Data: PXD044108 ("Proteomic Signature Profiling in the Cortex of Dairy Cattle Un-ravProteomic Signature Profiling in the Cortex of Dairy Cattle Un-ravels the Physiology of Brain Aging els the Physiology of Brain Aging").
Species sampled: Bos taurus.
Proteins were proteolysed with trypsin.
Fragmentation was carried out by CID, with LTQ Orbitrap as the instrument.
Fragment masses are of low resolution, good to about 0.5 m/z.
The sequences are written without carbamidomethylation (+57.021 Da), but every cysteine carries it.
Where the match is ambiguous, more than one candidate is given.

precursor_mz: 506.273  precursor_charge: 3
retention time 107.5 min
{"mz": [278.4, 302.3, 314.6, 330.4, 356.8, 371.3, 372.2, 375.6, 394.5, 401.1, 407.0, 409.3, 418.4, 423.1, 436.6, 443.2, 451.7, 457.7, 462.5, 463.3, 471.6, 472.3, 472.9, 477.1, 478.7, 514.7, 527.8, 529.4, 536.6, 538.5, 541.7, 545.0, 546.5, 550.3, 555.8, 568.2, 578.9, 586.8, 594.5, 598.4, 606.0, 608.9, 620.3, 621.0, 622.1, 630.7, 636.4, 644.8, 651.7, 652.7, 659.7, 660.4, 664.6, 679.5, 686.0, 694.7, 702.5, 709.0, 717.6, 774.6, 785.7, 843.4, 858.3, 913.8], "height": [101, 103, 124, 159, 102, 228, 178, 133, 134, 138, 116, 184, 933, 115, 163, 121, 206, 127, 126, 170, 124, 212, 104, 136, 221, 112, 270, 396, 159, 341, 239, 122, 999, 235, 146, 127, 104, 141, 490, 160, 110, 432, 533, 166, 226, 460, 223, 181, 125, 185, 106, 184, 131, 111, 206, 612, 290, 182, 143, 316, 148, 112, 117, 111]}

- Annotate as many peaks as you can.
  418.4 = y4; 546.5 = y5; 330.4 = y6++; 774.6 = y7; 538.5 = y9++; 702.5 = y12++; 371.3 = b3; 550.3 = b9++; 578.9 = b10++; 686.0 = b12++; 529.4 = y5-NH3 or y9-H2O++

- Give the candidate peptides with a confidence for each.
  LKEAWDDLQGLTK
Reliability: 99%

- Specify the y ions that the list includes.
  y4, y5, y6, y7, y9 and y12.

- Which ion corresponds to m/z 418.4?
  Peak m/z 418.4 -> y4: the last 4 residues (GLTK), charge 1+.